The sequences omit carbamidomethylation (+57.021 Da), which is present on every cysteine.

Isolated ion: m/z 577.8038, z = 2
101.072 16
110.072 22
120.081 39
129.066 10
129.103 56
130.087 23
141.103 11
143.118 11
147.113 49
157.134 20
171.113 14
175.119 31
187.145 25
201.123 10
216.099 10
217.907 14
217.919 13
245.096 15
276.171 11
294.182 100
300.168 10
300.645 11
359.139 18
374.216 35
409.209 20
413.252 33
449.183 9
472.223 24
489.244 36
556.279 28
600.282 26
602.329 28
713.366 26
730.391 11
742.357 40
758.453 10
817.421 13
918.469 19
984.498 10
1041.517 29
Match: IGK[+114.0429]WFDFK, probability 99%
PTMs: a diglycine remnant of ubiquitin on K3
Molecular formula: C57H79N13O13
Theoretical neutral mass: 1153.5920 Da
Intensity explained: 51%
From protein: 7-dehydrocholesterol reductase (DHCR7, Q9UBM7)
Species: Homo sapiens
Precursor neutral mass: 1153.593 Da
Fragment annotation:
294.182	y2
129.103	y1-H2O
147.113	y1
742.357	y5
120.081	immonium F
413.252	b3
1041.517	y7
556.279	y4
130.087	y1-NH3
409.209	y3
171.113	b2
276.171	y2-H2O
143.118	a2
984.498	y6
300.168	b4++
449.183	int WFD

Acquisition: The sample under study is from Homo sapiens. Recorded for this sample: strain: U2OS; material: cells; treatment: MG132 (proteasome inhibitor); dose: 10 µM; time: 4 h; medium: DMEM with 10% fetal bovine serum; extract: diGly (K-ε-GG) antibody enrichment; fraction: pool P2. The digesting enzyme was trypsin. Fragment spectra were generated by HCD and measured on Q Exactive.